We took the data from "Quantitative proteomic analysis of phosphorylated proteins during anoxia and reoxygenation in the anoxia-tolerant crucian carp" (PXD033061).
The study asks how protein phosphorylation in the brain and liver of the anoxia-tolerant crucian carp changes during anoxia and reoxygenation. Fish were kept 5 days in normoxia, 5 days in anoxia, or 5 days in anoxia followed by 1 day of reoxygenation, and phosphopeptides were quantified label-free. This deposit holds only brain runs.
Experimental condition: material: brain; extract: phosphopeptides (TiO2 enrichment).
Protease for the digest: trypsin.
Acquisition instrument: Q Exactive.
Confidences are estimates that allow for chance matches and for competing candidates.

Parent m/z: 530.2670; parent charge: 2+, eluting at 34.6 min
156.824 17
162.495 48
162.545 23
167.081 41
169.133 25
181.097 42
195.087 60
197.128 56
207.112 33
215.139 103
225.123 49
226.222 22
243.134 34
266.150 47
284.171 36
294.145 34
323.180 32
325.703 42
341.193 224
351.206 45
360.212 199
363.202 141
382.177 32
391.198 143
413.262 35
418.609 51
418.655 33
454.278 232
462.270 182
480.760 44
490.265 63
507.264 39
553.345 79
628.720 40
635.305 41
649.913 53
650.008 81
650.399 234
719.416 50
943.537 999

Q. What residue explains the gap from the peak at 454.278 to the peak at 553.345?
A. The two peaks differ by 99.067; this matches valine (V), residue mass 99.068.

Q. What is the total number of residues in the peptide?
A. Its length is 9 residues.

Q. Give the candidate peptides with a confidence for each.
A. ELS(+79.97)PVIGHK (99%)

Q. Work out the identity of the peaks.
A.
  215.14 a2
  225.12 b2-H2O
  243.13 b2
  284.17 y2
  323.18 y3-H2O
  325.70 y6^2
  341.19 y3
  360.21 y7-H3PO4^2
  454.28 y4
  553.35 y5
  650.40 y6
  719.42 y7-H3PO4

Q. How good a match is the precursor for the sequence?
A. Expected m/z 530.2654; deviation +3.1 ppm.

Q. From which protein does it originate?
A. Rho GTPase-activating protein 44 (LOC113067704, A0A6P6MHJ9, Carassius auratus), residues 760 to 768.